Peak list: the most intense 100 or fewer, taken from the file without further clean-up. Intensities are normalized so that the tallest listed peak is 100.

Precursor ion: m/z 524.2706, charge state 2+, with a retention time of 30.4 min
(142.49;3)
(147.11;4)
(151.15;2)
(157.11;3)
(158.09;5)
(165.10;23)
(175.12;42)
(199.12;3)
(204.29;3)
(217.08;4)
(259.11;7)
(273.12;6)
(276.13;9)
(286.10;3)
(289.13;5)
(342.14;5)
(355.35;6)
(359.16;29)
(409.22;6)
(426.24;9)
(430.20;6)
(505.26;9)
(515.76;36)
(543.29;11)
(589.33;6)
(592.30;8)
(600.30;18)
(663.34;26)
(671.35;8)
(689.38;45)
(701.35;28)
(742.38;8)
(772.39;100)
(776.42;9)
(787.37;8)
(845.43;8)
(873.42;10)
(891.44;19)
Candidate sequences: {"RSDAIQAMR": "99%"}
Mods: none | Formula: C41H74N16O14S | Monoisotopic mass: 1046.5291 Da | Explained intensity: 48% | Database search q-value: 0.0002 | Observed mass: 1046.527 Da | Stretches of unproven order: S2-D3
Assigned peaks: 175.12 [y1]; 505.26 [y4]; 689.38 [y6]; 891.44 [y8]; 359.16 [b3]; 430.20 [b4]; 543.29 [b5]; 671.35 [b6]; 742.38 [b7]; 873.42 [b8]; 157.11 [y1-H2O]; 158.09 [y1-NH3]; 289.13 [y2-NH3]; 787.37 [y7-NH3]; 342.14 [b3-NH3]; 845.43 [a8]; 515.76 [precursor-NH3(2+)]

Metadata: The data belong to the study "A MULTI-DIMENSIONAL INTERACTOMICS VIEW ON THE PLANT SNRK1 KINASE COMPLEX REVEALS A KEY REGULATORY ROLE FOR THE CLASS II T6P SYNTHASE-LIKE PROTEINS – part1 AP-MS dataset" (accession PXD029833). Origin (species): Arabidopsis thaliana. The digestion used trypsin.